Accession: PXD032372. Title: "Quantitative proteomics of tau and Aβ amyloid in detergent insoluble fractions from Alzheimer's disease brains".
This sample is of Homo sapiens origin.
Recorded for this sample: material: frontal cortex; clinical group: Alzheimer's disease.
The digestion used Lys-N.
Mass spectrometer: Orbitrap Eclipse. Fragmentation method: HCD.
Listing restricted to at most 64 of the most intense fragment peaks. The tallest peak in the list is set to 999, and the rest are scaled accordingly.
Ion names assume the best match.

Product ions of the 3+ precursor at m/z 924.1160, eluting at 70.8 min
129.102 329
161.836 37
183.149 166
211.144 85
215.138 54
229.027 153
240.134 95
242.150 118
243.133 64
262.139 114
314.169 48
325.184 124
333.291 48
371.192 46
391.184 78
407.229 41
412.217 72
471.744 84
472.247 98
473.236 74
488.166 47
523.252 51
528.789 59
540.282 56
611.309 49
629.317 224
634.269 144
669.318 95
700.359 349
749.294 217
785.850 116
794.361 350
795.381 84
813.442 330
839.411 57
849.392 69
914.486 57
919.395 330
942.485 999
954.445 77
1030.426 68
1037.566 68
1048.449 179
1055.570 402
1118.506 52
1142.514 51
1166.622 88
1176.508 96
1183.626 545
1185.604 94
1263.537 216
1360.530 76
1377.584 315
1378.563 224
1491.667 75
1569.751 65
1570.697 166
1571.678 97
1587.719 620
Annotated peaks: 183.149 is PL-CO internal | 211.144 is PL internal | 215.138 is LE-CO internal | 242.150 is IQ internal | 243.133 is LE internal | 262.139 is y2 | 314.169 is ALE internal | 325.184 is PLN internal | 371.192 is EIQ internal | 391.184 is y3 | 407.229 is b8(2+) | 412.217 is PLNS internal | 471.744 is b9(2+) | 472.247 is b9(2+) 13C | 473.236 is b4 | 488.166 is DNEE internal | 611.309 is b6-H2O | 629.317 is b6 | 634.269 is y5 | 669.318 is PLNSQE internal | 700.359 is b7 | 749.294 is y6 | 785.850 is y14-NH3(2+) | 794.361 is y14(2+) | 813.442 is b8 | 849.392 is y15-H2O(2+) | 919.395 is y8 | 942.485 is b9 | 1030.426 is y9-H2O | 1037.566 is b10-H2O | 1048.449 is y9 | 1055.570 is b10 | 1166.622 is b11-NH3 | 1176.508 is y10 | 1183.626 is b11 | 1263.537 is y11 | 1360.530 is y12-NH3 | 1377.584 is y12 | 1570.697 is y14-NH3 | 1587.719 is y14
Suggested sequence: KTQDGVALEIQPLNSQEGIDNEEKD (0.99)
Modified residues: none
Theoretical neutral mass: 2769.3305 Da
Matched intensity: 81%
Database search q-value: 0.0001
Protein: Plasma membrane calcium-transporting ATPase 4 (ATP2B4, P23634)
Residues: 314-338
Taxon: Homo sapiens
Residues whose order the peaks leave open: K1-D4, G5-V6, P12-L13, G18-I19, N21-E22, K24-D25